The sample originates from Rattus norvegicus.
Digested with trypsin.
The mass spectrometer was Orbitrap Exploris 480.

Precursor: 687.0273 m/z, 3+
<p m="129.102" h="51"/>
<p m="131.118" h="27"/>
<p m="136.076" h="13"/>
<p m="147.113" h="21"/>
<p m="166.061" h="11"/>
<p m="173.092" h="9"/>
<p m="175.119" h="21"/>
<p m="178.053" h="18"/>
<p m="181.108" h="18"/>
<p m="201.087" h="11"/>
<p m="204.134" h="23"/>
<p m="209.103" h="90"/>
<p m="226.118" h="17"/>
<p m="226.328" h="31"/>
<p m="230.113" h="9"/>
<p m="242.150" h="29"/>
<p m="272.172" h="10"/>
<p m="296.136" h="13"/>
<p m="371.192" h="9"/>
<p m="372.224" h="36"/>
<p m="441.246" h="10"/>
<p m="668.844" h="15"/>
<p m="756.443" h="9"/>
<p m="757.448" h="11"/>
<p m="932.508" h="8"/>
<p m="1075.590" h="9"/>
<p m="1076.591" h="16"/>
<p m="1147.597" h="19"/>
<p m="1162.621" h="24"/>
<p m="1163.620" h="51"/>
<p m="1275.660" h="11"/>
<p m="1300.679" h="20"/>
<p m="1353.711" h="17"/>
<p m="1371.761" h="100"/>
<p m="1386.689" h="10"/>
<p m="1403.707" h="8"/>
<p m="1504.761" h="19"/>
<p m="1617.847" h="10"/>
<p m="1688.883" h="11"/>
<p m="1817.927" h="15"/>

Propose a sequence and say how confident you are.
IQEALTQQSQEQKETLGK, 99%

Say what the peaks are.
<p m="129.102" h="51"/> y1-H2O
<p m="131.118" h="27"/> ?
<p m="136.076" h="13"/> ?
<p m="147.113" h="21"/> y1
<p m="166.061" h="11"/> ?
<p m="173.092" h="9"/> ?
<p m="175.119" h="21"/> ?
<p m="178.053" h="18"/> ?
<p m="181.108" h="18"/> ?
<p m="201.087" h="11"/> ?
<p m="204.134" h="23"/> y2
<p m="209.103" h="90"/> ?
<p m="226.118" h="17"/> ?
<p m="226.328" h="31"/> ?
<p m="230.113" h="9"/> ?
<p m="242.150" h="29"/> b2
<p m="272.172" h="10"/> ?
<p m="296.136" h="13"/> ?
<p m="371.192" h="9"/> b3
<p m="372.224" h="36"/> ?
<p m="441.246" h="10"/> ?
<p m="668.844" h="15"/> ?
<p m="756.443" h="9"/> ?
<p m="757.448" h="11"/> ?
<p m="932.508" h="8"/> y8
<p m="1075.590" h="9"/> ?
<p m="1076.591" h="16"/> ?
<p m="1147.597" h="19"/> y10
<p m="1162.621" h="24"/> ?
<p m="1163.620" h="51"/> ?
<p m="1275.660" h="11"/> y11
<p m="1300.679" h="20"/> ?
<p m="1353.711" h="17"/> ?
<p m="1371.761" h="100"/> ?
<p m="1386.689" h="10"/> y12-NH3
<p m="1403.707" h="8"/> y12
<p m="1504.761" h="19"/> y13
<p m="1617.847" h="10"/> y14
<p m="1688.883" h="11"/> y15
<p m="1817.927" h="15"/> y16

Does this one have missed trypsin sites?
1 (after K13).

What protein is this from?
Coiled-coil domain-containing protein 91 (Ccdc91, Q6AY97), residues 274 to 291; it is shared, with other genes numbering 1.